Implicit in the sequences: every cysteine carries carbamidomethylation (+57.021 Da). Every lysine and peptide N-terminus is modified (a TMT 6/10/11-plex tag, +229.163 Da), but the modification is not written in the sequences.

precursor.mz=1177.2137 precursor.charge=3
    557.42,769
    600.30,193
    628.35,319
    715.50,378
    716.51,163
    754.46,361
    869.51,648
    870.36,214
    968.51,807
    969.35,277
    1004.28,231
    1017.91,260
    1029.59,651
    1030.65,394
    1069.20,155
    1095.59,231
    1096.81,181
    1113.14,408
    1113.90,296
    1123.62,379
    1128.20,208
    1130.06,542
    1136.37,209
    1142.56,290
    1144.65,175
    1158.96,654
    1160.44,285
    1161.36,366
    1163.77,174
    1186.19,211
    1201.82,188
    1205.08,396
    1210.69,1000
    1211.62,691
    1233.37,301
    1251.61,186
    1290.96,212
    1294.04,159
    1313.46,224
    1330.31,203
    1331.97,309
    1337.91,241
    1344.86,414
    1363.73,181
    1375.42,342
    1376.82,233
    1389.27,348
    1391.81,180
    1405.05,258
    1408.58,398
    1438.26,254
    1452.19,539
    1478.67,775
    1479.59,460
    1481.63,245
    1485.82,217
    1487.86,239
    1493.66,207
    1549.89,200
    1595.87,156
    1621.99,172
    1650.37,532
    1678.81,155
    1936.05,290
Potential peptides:
  YTPYDPEDPGQETNVSMSFIWQSAPDIGR, probability 0.90
Formula: C154[13C]4H230N37[15N]O52S | Precursor error: -4.4 ppm | Precursor neutral mass: 3528.619 Da | Residues whose order the peaks leave open: Y1-Y4, P6-E7, P9-V15, S16-M17, S18-F19, W21-Q22, P25-R29
Peak identities:
557.42	y5+
628.35	y6+
715.50	y7+
716.51	y7+ iso1
754.46	b4+
869.51	b5+
870.36	b5+ iso1
968.51	b15++
1029.59	y9+
1030.65	y9+ iso1
1095.59	b7+
1142.56	y10+
1160.44	y21++
1210.69	b8+
1211.62	b8+ iso1
1376.82	y12+
1408.58	b22++
1936.05	b15+

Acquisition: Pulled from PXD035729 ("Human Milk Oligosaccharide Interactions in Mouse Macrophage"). The sample was sourced from Mus musculus. Conditions of this sample: strain: RAW 264.7; material: macrophage cells; extract: streptavidin enrichment of probe-crosslinked proteins. Cleavage enzyme: trypsin. Ions fragmented via CID. MS2 resolution: low (0.5 m/z tolerance).